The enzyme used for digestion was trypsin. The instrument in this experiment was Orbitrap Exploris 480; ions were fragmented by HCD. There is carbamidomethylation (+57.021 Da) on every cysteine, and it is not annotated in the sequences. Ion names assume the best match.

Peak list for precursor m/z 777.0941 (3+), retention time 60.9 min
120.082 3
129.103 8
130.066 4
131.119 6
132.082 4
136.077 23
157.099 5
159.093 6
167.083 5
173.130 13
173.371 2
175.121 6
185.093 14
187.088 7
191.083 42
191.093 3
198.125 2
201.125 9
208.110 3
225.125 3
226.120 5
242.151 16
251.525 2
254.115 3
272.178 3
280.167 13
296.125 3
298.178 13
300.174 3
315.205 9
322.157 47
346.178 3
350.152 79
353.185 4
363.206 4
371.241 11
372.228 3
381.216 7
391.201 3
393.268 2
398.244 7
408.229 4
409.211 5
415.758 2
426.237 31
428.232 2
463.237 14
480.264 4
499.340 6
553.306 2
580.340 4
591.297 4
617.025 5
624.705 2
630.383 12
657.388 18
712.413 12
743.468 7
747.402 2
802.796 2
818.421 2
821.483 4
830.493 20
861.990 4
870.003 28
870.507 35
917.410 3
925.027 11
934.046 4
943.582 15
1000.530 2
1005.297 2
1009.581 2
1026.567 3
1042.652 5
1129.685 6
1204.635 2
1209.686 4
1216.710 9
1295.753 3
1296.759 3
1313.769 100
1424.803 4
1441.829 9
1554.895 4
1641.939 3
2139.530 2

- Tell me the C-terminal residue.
  R (arginine).

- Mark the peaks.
  1313.769 -> y12; 350.152 -> b2; 322.157 -> a2; 870.507 -> y16^2 13C; 426.237 -> internal LQPS; 870.003 -> y16^2; 136.077 -> Imm-Y; 830.493 -> y7; 657.388 -> y12^2; 242.151 -> internal LQ; 943.582 -> y8; 463.237 -> b3; 185.093 -> internal PS; 298.178 -> internal PSL; 173.130 -> internal SL-CO; 280.167 -> internal PSL-H2O; 630.383 -> y5; 712.413 -> y13-H2O^2; 371.241 -> y3; 925.027 -> y17-H2O^2; 1216.710 -> y11; 201.125 -> internal SL; 1441.829 -> y13; 743.468 -> y6; 1129.685 -> y10; 499.340 -> y4; 159.093 -> Imm-W; 175.121 -> y1; 167.083 -> internal PS-H2O; 226.120 -> internal QP; 157.099 -> internal PS-CO; 1042.652 -> y9; 591.297 -> b4; 1424.803 -> y13-NH3; 1554.895 -> y14; 821.483 -> y15^2; 934.046 -> y17^2; 272.178 -> internal WL-CO; 1296.759 -> y12-NH3; 1295.753 -> y12-H2O; 1641.939 -> y15; 300.174 -> internal WL; 428.232 -> internal WLQ; 198.125 -> internal QP-CO; 415.758 -> y7^2

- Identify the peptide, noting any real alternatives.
  1. YWLQPSLQPSSVISIMKPVR [near certain]